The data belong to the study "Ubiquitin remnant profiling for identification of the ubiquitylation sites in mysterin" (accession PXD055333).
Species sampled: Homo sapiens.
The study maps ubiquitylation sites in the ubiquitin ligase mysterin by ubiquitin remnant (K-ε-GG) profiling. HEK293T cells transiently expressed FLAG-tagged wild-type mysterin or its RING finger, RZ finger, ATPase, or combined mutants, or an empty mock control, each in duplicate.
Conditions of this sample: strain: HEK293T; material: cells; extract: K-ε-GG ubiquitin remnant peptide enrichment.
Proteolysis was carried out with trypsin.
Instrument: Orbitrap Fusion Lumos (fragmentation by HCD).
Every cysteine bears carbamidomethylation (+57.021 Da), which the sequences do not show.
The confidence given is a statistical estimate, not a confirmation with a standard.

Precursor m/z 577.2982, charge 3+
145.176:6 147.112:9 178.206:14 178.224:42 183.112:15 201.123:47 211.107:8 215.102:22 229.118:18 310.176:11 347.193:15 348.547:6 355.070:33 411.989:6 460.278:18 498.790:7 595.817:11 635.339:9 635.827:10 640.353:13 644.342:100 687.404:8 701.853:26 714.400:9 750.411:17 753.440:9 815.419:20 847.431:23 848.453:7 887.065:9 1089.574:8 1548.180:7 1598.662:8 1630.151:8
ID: EVVDPTK(gg)CNLLAEK
Assignment confidence: 99%
Modified residues: a diglycine remnant of ubiquitin on K7 | Elemental formula: C73H124N20O26S | Monoisotopic mass: 1728.8716 Da | Cleavages seen: 10 of 13 | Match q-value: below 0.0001 | Precursor neutral mass: 1728.873 Da | Order taken from the database: E1-V2, N9-L10, A12-E13
Peaks accounted for: y1 147.112, y3 347.193, y4 460.278, y6 687.404, y7 847.431, y8 1089.574, y9 2+ 595.817, y10 2+ 644.342, y11 2+ 701.853, b2 229.118, y10-H2O 2+ 635.339, y10-NH3 2+ 635.827, b2-H2O 211.107, b3-H2O 310.176, a2 201.123, internal-VD 215.102